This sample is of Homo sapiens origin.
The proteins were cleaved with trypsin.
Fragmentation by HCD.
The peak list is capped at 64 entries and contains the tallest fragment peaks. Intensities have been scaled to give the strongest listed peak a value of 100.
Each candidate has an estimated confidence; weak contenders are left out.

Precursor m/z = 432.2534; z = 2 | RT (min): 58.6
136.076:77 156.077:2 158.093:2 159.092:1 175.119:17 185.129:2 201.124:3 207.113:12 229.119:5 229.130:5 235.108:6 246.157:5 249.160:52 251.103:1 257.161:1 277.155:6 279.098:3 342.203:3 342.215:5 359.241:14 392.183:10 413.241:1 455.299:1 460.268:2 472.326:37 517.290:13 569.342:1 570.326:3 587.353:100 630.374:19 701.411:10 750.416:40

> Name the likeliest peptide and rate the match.
#1 LYDALLR - probable, 90%
#2 LYDLALR - unlikely, 10%

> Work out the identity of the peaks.
y5 (587.353), Imm-Y (136.076), a2 (249.160), y6 (750.416), y4 (472.326), y1 (175.119), b3 (392.183), b2 (277.155), int YD (279.098), y5-NH3 (570.326), y1-NH3 (158.093), int AL (185.129), int DALL (413.241), y5-H2O (569.342), int YD-CO (251.103), y4-NH3 (455.299)